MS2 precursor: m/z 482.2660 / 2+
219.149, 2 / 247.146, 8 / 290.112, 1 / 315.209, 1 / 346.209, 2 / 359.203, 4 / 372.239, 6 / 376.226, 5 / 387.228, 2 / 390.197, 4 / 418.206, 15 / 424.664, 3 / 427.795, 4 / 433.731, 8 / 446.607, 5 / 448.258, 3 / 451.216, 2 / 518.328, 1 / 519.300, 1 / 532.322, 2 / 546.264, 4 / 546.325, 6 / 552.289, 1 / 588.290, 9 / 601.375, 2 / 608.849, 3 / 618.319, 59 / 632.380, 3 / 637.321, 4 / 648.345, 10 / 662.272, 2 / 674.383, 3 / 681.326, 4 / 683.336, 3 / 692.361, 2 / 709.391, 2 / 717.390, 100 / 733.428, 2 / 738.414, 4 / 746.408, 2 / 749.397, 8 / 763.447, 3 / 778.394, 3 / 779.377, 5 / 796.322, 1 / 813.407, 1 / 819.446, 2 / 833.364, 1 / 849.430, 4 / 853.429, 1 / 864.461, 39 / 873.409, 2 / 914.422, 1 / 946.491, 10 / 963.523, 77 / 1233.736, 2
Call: VFVK[+72.0211]AGDR
Estimated probability: 0.75
Next best: -
Neutral mass: 962.517 Da
Peak assignments: y4 (418.206); y5 (618.319); y6 (717.390); y6^2 (359.203); y7 (864.461); b2 (247.146); b3 (346.209); b4 (546.325); b6 (674.383); a2 (219.149); precursor (963.523)

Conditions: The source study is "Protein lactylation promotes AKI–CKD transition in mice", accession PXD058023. Source organism: Mus musculus. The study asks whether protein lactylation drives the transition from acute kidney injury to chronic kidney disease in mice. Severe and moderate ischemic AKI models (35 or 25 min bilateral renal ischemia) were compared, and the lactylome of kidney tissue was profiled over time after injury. The sample: material: kidney. Digestion protease: trypsin. Acquired on timsTOF Pro. Peaks come from MaxQuant's processed lists, in which most multiply charged fragments are given as 1+.